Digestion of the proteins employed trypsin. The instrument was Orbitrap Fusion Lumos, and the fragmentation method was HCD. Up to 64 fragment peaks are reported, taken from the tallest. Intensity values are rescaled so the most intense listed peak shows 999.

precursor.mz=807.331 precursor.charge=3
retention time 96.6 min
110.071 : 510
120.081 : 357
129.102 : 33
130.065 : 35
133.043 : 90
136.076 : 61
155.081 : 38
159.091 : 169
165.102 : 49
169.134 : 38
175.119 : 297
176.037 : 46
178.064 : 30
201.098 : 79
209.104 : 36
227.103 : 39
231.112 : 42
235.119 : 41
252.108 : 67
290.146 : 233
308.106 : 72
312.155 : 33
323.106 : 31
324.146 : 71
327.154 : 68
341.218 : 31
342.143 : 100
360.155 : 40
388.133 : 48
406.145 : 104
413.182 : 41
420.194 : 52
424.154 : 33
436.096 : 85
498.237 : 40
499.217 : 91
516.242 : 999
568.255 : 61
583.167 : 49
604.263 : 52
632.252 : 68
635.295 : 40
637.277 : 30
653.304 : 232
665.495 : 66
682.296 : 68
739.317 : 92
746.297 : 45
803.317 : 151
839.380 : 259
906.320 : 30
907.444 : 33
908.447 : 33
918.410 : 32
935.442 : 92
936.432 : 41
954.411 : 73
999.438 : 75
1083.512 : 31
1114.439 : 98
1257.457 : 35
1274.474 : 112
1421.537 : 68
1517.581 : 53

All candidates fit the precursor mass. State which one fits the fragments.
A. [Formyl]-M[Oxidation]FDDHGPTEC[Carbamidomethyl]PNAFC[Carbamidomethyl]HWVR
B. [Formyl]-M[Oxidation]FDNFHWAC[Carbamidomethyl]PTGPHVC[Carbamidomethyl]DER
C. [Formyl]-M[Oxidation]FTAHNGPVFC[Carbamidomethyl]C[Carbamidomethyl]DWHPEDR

C
How many b and y ions does each candidate match? 3 for A, 4 for B and 18 for C.

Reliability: 0.90
Peaks accounted for: y4 516.242, H immonium 110.071, F immonium 120.081, y1 175.119, y6 839.380, y2 290.146, y5 653.304, W immonium 159.091, b7 803.317, y9 1274.474, b3-H2O 406.145, y8 1114.439, b7-CH4SO 739.317, b9-CH4SO 935.442, y4-NH3 499.217, C(cam) immonium 133.043, internal-C[Carbamidomethyl]C[Carbamidomethyl]D 436.096, b9 999.438, y7 954.411, internal-FC[Carbamidomethyl] 308.106, internal-WH 324.146, y10 1421.537, b6-CH4SO 682.296, y5^2 327.154, b5 632.252, internal-HN 252.108, b5-CH4SO 568.255, y6^2 420.194, internal-FC[Carbamidomethyl]C[Carbamidomethyl]D 583.167, b1 176.037, b6 746.297, internal-HP 235.119, y5-H2O 635.295, b3-CH4SO 360.155, y4-H2O 498.237, internal-PE 227.103, internal-GP 155.081, internal-AH 209.104, y9-NH3 1257.457, b3 424.154, b2 323.106